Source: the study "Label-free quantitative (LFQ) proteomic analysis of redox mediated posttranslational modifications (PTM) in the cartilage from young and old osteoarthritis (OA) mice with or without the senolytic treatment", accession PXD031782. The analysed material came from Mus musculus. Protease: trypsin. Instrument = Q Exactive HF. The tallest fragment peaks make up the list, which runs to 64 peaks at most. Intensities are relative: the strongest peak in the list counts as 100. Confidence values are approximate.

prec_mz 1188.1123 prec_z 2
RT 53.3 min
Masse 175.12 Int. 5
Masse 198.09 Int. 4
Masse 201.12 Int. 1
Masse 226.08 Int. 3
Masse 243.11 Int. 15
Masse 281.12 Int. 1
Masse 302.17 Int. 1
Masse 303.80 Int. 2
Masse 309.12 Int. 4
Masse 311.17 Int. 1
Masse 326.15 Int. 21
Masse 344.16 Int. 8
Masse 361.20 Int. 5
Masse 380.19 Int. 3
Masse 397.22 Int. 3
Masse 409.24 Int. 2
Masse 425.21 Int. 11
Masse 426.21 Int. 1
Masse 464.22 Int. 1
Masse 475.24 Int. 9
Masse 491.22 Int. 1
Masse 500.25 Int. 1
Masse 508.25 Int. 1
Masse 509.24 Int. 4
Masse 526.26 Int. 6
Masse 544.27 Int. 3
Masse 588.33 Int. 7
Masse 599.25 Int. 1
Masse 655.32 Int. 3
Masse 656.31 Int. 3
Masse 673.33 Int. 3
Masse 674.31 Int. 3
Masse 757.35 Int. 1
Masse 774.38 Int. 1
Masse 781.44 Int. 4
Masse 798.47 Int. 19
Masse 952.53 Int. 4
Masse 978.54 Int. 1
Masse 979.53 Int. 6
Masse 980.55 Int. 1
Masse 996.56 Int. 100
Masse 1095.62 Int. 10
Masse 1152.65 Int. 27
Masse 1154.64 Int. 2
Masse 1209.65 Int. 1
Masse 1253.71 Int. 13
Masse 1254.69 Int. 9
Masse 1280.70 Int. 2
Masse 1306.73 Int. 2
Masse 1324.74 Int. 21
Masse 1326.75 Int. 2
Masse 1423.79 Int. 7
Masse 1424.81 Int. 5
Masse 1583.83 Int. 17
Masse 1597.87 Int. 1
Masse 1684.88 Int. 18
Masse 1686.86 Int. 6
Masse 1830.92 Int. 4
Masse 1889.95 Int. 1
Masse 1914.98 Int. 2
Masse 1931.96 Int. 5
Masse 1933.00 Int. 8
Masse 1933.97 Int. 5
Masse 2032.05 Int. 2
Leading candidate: [+57.0215]-GQTVTFTC[+57.0215]VATGVPTPIINWR
Reliability: about even, 60%
Competing matches: none
Neutral mass: 2374.210 Da
Ion assignments:
Masse 175.12 Int. 5 <y1+>
Masse 198.09 Int. 4 <?>
Masse 201.12 Int. 1 <internal TV>
Masse 226.08 Int. 3 <b2-NH3+>
Masse 243.11 Int. 15 <b2+>
Masse 281.12 Int. 1 <?>
Masse 302.17 Int. 1 <internal TVT>
Masse 303.80 Int. 2 <?>
Masse 309.12 Int. 4 <?>
Masse 311.17 Int. 1 <?>
Masse 326.15 Int. 21 <b3-H2O+>
Masse 344.16 Int. 8 <b3+>
Masse 361.20 Int. 5 <y2+>
Masse 380.19 Int. 3 <?>
Masse 397.22 Int. 3 <?>
Masse 409.24 Int. 2 <internal PTPI>
Masse 425.21 Int. 11 <b4-H2O+>
Masse 426.21 Int. 1 <b4-NH3+>
Masse 464.22 Int. 1 <?>
Masse 475.24 Int. 9 <y3+>
Masse 491.22 Int. 1 <?>
Masse 500.25 Int. 1 <?>
Masse 508.25 Int. 1 <?>
Masse 509.24 Int. 4 <?>
Masse 526.26 Int. 6 <b5-H2O+>
Masse 544.27 Int. 3 <b5+>
Masse 588.33 Int. 7 <y4+>
Masse 599.25 Int. 1 <?>
Masse 655.32 Int. 3 <?>
Masse 656.31 Int. 3 <?>
Masse 673.33 Int. 3 <b6-H2O+>
Masse 674.31 Int. 3 <b6-NH3+>
Masse 757.35 Int. 1 <?>
Masse 774.38 Int. 1 <b7-H2O+>
Masse 781.44 Int. 4 <y6-NH3+>
Masse 798.47 Int. 19 <y6+>
Masse 952.53 Int. 4 <?>
Masse 978.54 Int. 1 <y8-H2O+>
Masse 979.53 Int. 6 <y8-NH3+>
Masse 980.55 Int. 1 <?>
Masse 996.56 Int. 100 <y8+>
Masse 1095.62 Int. 10 <y9+>
Masse 1152.65 Int. 27 <y10+>
Masse 1154.64 Int. 2 <?>
Masse 1209.65 Int. 1 <?>
Masse 1253.71 Int. 13 <y11+>
Masse 1254.69 Int. 9 <?>
Masse 1280.70 Int. 2 <?>
Masse 1306.73 Int. 2 <y12-H2O+>
Masse 1324.74 Int. 21 <y12+>
Masse 1326.75 Int. 2 <?>
Masse 1423.79 Int. 7 <y13+>
Masse 1424.81 Int. 5 <?>
Masse 1583.83 Int. 17 <y14+>
Masse 1597.87 Int. 1 <?>
Masse 1684.88 Int. 18 <y15+>
Masse 1686.86 Int. 6 <?>
Masse 1830.92 Int. 4 <?>
Masse 1889.95 Int. 1 <?>
Masse 1914.98 Int. 2 <y17-H2O+>
Masse 1931.96 Int. 5 <?>
Masse 1933.00 Int. 8 <y17+>
Masse 1933.97 Int. 5 <?>
Masse 2032.05 Int. 2 <y18+>